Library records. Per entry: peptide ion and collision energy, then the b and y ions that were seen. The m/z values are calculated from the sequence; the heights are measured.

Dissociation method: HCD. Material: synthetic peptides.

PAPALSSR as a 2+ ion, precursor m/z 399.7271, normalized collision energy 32
630.3569 = 100 <y6>
533.3042 = 60 <y5>
169.0972 = 45 <b2>
315.6821 = 40 <y6^2>
462.2671 = 39 <y4>
701.3940 = 21 <y7>
175.1190 = 20 <y1>
349.1830 = 15 <y3>
262.1510 = 3 <y2>
351.2007 = 2 <y7^2>
266.1499 = 1 <b3>

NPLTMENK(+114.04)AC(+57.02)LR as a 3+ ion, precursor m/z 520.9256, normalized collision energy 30
519.2708 = 100 <y4>
448.2337 = 57 <y3>
175.1190 = 27 <y1>
618.7948 = 26 <y9^2>
723.8632 = 20 <y11^2>
568.2710 = 18 <y8^2>
381.2080 = 15 <y5^2>
212.1030 = 14 <b2>
288.2030 = 12 <y2>
761.4087 = 12 <y5>
1004.4942 = 12 <y7>
875.4516 = 11 <y6>
325.1870 = 10 <b3>
675.3369 = 10 <y10^2>
438.2294 = 8 <y6^2>
686.3178 = 8 <b6>
502.7507 = 7 <y7^2>
800.3607 = 5 <b7>
426.2347 = 4 <b4>
224.6205 = 3 <y3^2>
1135.5347 = 3 <y8>
260.1390 = 2 <y4^2>

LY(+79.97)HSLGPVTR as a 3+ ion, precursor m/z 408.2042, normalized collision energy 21
529.3093 = 100 <y5>
236.6475 = 79 <y4^2>
472.2878 = 68 <y4>
265.1583 = 57 <y5^2>
751.3174 = 35 <b6>
375.2350 = 33 <y3>
555.2606 = 33 <y9^2>
581.2119 = 29 <b4>
276.1666 = 20 <y2>
376.1624 = 16 <b6^2>
694.2960 = 16 <b5>
347.6516 = 15 <b5^2>
494.1799 = 13 <b3>
291.1096 = 9 <b4^2>
175.1190 = 5 <y1>
424.6888 = 5 <b7^2>
642.3933 = 5 <y6>
321.7003 = 2 <y6^2>
474.2230 = 2 <b8^2>

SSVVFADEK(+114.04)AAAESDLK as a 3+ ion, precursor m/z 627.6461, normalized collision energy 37
804.4098 = 100 <y8>
733.3727 = 75 <y7>
260.1969 = 55 <y2>
662.3356 = 54 <y6>
274.1397 = 37 <b3>
462.2558 = 37 <y4>
147.1128 = 31 <y1>
175.0713 = 30 <b2>
591.2985 = 29 <y5>
1046.5476 = 17 <y9>
375.2238 = 12 <y3>
1290.6172 = 11 <y11>
373.2082 = 10 <b4>
1361.6543 = 9 <y12>
523.7775 = 8 <y9^2>
1175.5902 = 8 <y10>
754.8650 = 7 <y13^2>
681.3308 = 4 <y12^2>
645.8199 = 3 <b12^2>
1508.7228 = 2 <y13>

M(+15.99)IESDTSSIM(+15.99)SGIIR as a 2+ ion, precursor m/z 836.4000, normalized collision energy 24
261.1267 = 100 <b2>
1282.6307 = 90 <y12>
390.1693 = 88 <b3>
1411.6733 = 88 <y13>
979.5241 = 57 <y9>
692.3760 = 56 <y6>
892.4921 = 50 <y8>
1080.5718 = 50 <y10>
545.3406 = 37 <y5>
1195.5988 = 36 <y11>
288.2030 = 27 <y2>
693.2760 = 26 <b6>
592.2283 = 25 <b5>
175.1190 = 22 <y1>
805.4600 = 18 <y7>
477.2014 = 17 <b4>
458.3085 = 16 <y4>
780.3080 = 10 <b7>
706.3403 = 8 <y13^2>
401.2871 = 7 <y3>
1127.4595 = 6 <b10>
867.3400 = 5 <b8>
980.4241 = 5 <b9>
1497.6812 = 4 <b14>
1384.5970 = 3 <b13>
1524.7574 = 3 <y14>
641.8190 = 2 <y12^2>
540.7896 = 1 <y10^2>

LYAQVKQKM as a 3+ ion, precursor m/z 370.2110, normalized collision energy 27
136.0755 = 100 <imm. Y>
498.2708 = 98 <y8^2>
416.7391 = 88 <y7^2>
633.3752 = 41 <y5>
534.3068 = 26 <y4>
761.4338 = 21 <y6>
150.0583 = 15 <y1>
278.1533 = 14 <y2>
381.2206 = 14 <y6^2>
832.4709 = 13 <y7>
406.2119 = 9 <y3>
277.1547 = 5 <b2>
348.1918 = 2 <b3>
317.1913 = 1 <y5^2>

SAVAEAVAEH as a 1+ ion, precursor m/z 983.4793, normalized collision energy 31
529.2617 = 100 <b6>
356.1565 = 99 <y3>
156.0768 = 66 <y1>
455.2249 = 49 <y4>
628.3301 = 47 <b7>
458.2245 = 41 <b5>
526.2620 = 35 <y5>
329.1819 = 27 <b4>
699.3672 = 26 <b8>
285.1194 = 23 <y2>
258.1448 = 17 <b3>
726.3417 = 16 <y7>
655.3046 = 14 <y6>
828.4098 = 12 <b9>
825.4101 = 6 <y8>
159.0764 = 4 <b2>